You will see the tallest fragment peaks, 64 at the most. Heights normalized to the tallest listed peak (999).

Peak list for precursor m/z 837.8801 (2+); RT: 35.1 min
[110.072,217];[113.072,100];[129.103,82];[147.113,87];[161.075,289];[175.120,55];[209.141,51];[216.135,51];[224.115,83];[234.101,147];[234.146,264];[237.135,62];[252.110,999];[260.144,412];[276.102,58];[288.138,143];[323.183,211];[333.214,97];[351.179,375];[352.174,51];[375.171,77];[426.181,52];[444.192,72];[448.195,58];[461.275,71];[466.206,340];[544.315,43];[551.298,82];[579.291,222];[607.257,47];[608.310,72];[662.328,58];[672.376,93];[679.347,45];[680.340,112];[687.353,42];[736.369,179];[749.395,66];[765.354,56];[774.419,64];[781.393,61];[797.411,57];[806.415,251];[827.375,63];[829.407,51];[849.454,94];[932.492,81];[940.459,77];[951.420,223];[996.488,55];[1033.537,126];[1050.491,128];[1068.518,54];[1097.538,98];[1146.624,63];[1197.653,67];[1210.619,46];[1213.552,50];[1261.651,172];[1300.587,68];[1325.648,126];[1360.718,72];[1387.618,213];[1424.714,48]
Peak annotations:
| m/z | ion |
|---|---|
| 175.120 | y1 |
| 765.354 | y6 |
| 951.420 | y8 |
| 1050.491 | y9 |
| 1213.552 | y10 |
| 1300.587 | y11 |
| 1387.618 | y12 |
| 288.138 | b2 |
| 375.171 | b3 |
| 444.192 | b4-18 |
| 607.257 | b5-18 |
| 161.075 | a1 |
| 260.144 | a2 |
Match: [Carbamidomethyl]-MVSSYVGENAEFER
Match confidence: possible
Close rivals: M[Carbamidomethyl]VSSYVGENAEFER (unlikely)
Too few site-determining ions to place the modification firmly.
Neutral mass: 1673.746 Da

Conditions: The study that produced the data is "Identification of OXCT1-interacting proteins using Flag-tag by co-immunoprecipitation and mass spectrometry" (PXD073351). Sample origin: Homo sapiens. Experimental condition: strain: Huh7; material: cells; extract: Flag immunoprecipitate, in-gel trypsin digest. The digesting enzyme was trypsin. Fragmentation: HCD; instrument: Q Exactive HF-X.